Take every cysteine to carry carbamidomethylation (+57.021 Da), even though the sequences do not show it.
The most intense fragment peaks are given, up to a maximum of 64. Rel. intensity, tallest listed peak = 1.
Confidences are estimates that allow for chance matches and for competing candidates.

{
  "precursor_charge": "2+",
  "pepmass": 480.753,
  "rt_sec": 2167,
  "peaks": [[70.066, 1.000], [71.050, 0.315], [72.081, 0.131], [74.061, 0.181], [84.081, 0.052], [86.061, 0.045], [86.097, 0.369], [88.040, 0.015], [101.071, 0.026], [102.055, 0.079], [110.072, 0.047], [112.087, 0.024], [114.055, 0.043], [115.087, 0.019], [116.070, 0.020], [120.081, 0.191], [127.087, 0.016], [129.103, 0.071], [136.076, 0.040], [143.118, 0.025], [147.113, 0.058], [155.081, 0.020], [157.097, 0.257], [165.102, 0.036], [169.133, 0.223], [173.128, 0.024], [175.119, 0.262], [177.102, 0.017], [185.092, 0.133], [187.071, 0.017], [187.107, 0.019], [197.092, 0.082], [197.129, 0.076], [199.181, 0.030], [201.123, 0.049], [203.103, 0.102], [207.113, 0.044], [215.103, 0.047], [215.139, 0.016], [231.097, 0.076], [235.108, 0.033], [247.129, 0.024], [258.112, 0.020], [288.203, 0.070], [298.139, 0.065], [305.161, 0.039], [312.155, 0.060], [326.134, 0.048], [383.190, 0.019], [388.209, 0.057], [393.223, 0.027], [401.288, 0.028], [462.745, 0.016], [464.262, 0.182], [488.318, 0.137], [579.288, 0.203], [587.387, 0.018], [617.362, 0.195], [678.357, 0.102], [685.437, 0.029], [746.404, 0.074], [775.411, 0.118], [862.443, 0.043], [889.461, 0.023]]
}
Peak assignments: 86.10 (imm(L/I)); 175.12 (y(1)); 617.36 (y(5)); 74.06 (imm(T)); 488.32 (y(4)); 197.09 (b(2)-H2O); 102.06 (imm(E)); 746.40 (y(6)); 288.20 (y(2)); 326.13 (b(3)-H2O); 215.10 (b(2)); 86.06 (a(1)); 114.06 (b(1)); 401.29 (y(3)); 112.09 (imm(R-NH3)); 187.11 (a(2))
Proposed sequence: [+42.0106]-ATEESIIR
Reliability: high, 99%
Modified residues: acetylation on the N-terminus
Calculated monoisotopic mass: 959.4924 Da
Intensity explained: 29%
Cleavages seen: 7 of 7
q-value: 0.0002
Precursor neutral mass: 959.491 Da

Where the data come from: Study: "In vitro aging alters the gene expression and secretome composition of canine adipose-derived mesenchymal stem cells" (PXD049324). Source organism: Canis lupus familiaris. The sample: strain: adipose-derived mesenchymal stem cells; material: secretome (conditioned culture medium); health: healthy donor; medium: serum-free DMEM low glucose, 48 h; extract: TCA/deoxycholate protein precipitation, trypsin digest. Digestion: trypsin. The measurements were made on Q Exactive Plus.